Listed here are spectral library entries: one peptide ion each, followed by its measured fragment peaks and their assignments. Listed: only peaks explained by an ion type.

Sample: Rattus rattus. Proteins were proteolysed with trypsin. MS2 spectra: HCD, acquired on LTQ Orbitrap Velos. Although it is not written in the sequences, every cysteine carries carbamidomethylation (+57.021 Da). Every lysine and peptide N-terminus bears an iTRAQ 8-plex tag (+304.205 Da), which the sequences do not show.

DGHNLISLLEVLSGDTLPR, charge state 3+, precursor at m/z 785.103
Mz 110.072 Int 10 <imm. H>
Mz 173.130 Int 5 <int(IS-CO)>
Mz 175.119 Int 6 <y(1)>
Mz 183.113 Int 4 <int(IS-H2O)>
Mz 201.124 Int 8 <int(IS)>
Mz 243.136 Int 7 <int(LE)>
Mz 255.144 Int 13 <y(2)-NH3>
Mz 272.173 Int 8 <y(2)>
Mz 307.662 Int 28 <b(3)++>
Mz 309.134 Int 4 <int(GHN)>
Mz 355.681 Int 4 <b(4)-H2O++>
Mz 364.684 Int 100 <b(4)++>
Mz 392.238 Int 4 <a(1)>
Mz 420.238 Int 12 <b(1)>
Mz 421.225 Int 45 <b(5)++>
Mz 468.295 Int 18 <y(4)-H2O>
Mz 477.255 Int 11 <b(2)>
Mz 477.774 Int 3 <b(6)++>
Mz 486.303 Int 14 <y(4)>
Mz 512.277 Int 30 <b(7)-H2O++>
Mz 521.284 Int 9 <b(7)++>
Mz 569.311 Int 3 <b(8)-NH3++>
Mz 614.313 Int 12 <b(3)>
Mz 698.883 Int 8 <b(10)++>
Mz 699.385 Int 8 <b(10)++ iso1>
Mz 728.361 Int 9 <b(4)>
Mz 745.375 Int 4 <y(7)>
Mz 841.448 Int 7 <b(5)>
Mz 858.463 Int 6 <y(8)>
Mz 954.524 Int 4 <b(6)>
Mz 1086.574 Int 3 <y(10)>
How sure: high